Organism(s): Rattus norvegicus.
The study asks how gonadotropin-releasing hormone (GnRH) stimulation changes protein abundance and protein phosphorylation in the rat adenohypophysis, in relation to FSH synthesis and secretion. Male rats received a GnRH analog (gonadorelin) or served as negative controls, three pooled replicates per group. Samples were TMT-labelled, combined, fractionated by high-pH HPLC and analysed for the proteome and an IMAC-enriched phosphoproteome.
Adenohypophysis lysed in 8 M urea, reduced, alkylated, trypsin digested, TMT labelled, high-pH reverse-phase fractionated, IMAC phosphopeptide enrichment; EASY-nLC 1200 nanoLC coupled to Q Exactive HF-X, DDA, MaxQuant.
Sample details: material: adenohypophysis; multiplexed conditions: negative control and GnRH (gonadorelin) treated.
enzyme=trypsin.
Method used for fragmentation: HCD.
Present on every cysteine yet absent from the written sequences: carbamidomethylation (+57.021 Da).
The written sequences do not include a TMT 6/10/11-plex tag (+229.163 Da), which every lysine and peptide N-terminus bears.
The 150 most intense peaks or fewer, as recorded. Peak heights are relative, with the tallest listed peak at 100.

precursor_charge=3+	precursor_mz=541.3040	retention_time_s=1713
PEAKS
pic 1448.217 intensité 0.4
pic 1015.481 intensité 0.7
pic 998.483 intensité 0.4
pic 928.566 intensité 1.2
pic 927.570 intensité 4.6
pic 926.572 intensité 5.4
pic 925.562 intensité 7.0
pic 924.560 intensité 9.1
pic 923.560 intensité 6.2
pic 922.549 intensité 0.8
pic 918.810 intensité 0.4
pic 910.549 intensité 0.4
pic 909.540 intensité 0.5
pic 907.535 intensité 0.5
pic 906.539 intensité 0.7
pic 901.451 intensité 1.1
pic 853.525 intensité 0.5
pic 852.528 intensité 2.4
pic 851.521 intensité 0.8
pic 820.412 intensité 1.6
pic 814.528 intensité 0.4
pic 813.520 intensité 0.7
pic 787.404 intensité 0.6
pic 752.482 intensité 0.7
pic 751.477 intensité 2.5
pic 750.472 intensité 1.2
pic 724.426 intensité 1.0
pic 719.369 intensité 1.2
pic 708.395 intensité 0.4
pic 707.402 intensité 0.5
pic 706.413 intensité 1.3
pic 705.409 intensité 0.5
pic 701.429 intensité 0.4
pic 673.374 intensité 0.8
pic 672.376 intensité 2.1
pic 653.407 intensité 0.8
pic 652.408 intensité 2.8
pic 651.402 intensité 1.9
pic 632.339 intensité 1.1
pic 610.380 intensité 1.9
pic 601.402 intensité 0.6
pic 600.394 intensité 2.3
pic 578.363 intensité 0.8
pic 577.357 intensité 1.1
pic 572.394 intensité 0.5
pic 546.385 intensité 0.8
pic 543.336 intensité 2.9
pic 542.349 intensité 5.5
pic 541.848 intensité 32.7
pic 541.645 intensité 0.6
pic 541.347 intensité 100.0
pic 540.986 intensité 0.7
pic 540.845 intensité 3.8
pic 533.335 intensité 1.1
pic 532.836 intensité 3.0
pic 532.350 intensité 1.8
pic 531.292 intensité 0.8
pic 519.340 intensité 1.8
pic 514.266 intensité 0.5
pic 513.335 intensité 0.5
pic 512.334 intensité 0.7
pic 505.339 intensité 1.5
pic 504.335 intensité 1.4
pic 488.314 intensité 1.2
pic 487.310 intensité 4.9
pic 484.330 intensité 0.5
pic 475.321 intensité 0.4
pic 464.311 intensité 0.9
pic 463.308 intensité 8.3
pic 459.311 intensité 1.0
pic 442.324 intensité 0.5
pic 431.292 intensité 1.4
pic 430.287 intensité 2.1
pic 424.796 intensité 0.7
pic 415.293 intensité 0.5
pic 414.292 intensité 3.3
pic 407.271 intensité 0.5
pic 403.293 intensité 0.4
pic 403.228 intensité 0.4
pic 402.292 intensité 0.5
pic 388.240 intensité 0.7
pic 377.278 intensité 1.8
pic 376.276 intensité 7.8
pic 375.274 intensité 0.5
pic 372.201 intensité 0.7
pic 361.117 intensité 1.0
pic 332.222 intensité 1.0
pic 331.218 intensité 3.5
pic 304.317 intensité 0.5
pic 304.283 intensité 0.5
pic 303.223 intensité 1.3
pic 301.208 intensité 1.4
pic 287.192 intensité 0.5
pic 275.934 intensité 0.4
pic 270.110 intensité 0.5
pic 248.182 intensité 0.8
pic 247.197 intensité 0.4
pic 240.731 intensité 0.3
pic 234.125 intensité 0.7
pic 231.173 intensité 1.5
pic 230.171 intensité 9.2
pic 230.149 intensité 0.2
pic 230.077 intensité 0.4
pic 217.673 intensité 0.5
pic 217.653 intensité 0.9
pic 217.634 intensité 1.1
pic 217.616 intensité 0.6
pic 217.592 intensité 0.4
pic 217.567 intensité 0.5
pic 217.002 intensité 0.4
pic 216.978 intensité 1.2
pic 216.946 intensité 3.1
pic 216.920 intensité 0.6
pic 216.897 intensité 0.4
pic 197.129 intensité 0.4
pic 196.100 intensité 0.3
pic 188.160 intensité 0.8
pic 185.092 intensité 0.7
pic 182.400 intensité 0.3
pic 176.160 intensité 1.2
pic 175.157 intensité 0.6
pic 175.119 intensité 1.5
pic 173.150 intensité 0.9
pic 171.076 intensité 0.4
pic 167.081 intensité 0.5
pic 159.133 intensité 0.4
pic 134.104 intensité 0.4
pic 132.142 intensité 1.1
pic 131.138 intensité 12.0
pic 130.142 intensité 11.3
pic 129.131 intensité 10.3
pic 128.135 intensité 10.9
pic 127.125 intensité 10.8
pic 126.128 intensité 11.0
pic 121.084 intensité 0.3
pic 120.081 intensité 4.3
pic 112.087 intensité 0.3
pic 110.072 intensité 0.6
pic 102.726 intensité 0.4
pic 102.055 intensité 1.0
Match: TGVITTTSTQLDR - high, 90%
Molecular formula: C65[13C]4H121N18[15N]O25; Error: +1.0 ppm; Share of listed intensity explained: 26%; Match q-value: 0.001; Protein's organism: Rattus norvegicus; Neutral mass: 1620.890 Da
Ions assigned:
* 112.087 = immonium R-NH3
* 126.128 = tag reporter
* 127.125 = tag reporter
* 128.135 = tag reporter
* 129.131 = tag reporter
* 130.142 = tag reporter
* 131.138 = tag reporter
* 132.142 = tag reporter isotope
* 175.119 = y1+
* 230.171 = whole tag
* 231.173 = whole tag isotope
* 303.223 = a1+
* 331.218 = b1+
* 332.222 = b1+ isotope
* 388.240 = b2+
* 403.228 = y3+
* 459.311 = a3+
* 487.310 = b3+
* 488.314 = b3+ isotope
* 514.266 = y4-NH3+
* 531.292 = y4+
* 572.394 = a4+
* 600.394 = b4+
* 601.402 = b4+ isotope
* 632.339 = y5+
* 719.369 = y6+
* 820.412 = y7+